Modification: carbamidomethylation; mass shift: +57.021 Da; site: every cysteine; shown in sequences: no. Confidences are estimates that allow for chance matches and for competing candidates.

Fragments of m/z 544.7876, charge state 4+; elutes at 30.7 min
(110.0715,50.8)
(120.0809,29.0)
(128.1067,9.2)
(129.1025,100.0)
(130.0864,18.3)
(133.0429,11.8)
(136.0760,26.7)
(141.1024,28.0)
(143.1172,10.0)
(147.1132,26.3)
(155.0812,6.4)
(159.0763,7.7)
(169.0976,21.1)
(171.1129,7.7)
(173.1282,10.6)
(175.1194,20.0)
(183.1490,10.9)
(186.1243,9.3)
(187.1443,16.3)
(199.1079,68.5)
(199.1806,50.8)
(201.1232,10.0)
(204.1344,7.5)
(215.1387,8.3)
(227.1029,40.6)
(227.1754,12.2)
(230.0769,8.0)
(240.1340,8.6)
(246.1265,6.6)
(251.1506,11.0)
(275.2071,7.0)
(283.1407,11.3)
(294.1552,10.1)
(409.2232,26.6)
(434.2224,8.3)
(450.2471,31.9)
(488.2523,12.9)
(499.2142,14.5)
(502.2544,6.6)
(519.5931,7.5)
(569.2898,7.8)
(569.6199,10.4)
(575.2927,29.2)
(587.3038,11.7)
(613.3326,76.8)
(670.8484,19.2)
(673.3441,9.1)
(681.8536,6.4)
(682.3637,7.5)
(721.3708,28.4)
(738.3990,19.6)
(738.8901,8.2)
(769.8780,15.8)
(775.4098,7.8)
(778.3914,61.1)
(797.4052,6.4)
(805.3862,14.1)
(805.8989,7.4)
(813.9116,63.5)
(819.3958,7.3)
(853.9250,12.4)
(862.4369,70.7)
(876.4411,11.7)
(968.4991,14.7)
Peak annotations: 175.1194 (y1); 450.2471 (y4); 587.3038 (y5); 294.1552 (y5^2); 968.4991 (y9); 613.3326 (y11^2); 409.2232 (y11^3); 670.8484 (y12^2); 721.3708 (y13^2); 778.3914 (y14^2); 813.9116 (y15^2); 862.4369 (y16^2); 575.2927 (y16^3); 227.1754 (b2); 681.8536 (b13^2); 797.4052 (y7-NH3); 769.8780 (y14-NH3^2); 853.9250 (y16-NH3^2); 673.3441 (b13-NH3^2); 199.1806 (a2); 141.1024 (internal PA-CO); 155.0812 (internal PG); 169.0976 (internal PA); 199.1079 (internal PE-CO); 227.1029 (internal PE); 251.1506 (internal LH); 283.1407 (internal PAN); 499.2142 (internal PANTD); 110.0715 (immonium H); 120.0809 (immonium F)
Suggested sequence: LLPEPANTDTRPGNLHGAFR
Conf.: almost certain
Runners-up: nothing close
Modifications: none | Elemental formula: C95H150N30O29 | Share of listed intensity explained: 65% | Observed mass: 2175.121 Da

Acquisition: Fragmentation method: HCD. Sample: chemically synthesised peptides.